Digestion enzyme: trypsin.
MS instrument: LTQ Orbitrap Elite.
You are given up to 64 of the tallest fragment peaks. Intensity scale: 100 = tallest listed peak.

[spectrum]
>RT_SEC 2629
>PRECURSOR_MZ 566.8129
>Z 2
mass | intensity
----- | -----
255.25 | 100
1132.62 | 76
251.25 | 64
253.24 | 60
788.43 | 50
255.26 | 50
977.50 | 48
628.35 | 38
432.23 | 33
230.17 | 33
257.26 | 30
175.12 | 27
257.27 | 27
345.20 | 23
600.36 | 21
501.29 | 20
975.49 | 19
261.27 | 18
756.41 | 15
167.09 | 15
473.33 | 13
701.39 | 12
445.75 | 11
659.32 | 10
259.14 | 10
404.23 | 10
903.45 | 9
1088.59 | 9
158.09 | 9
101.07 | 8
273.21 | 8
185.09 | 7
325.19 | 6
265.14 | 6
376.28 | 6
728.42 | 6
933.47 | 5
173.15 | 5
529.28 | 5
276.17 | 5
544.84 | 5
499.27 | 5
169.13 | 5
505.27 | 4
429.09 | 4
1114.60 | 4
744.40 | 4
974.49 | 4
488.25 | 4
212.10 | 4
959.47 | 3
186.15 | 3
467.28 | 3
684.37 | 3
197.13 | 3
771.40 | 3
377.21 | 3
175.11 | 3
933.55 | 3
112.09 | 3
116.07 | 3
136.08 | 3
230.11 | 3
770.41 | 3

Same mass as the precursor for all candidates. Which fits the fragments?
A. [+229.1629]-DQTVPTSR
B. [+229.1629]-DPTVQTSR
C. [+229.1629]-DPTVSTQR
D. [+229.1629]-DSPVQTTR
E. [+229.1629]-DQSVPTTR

D, i.e. [+229.1629]-DSPVQTTR.

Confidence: 99%
Annotation:
- Imm-Q, 101.07
- Imm-R-NH3, 112.09
- y1-NH3, 158.09
- y1, 175.12
- whole tag, 230.17
- y2-NH3, 259.14
- y2, 276.17
- int PVQ, 325.19
- b1, 345.20
- y3, 377.21
- a2, 404.23
- b2, 432.23
- y4-NH3, 488.25
- a3, 501.29
- y4, 505.27
- b3, 529.28
- a4, 600.36
- b4, 628.35
- y6-NH3, 684.37
- y6, 701.39
- a5, 728.42
- b5, 756.41
- y7-H2O, 770.41
- y7-NH3, 771.40
- y7, 788.43
- precursor, 1132.62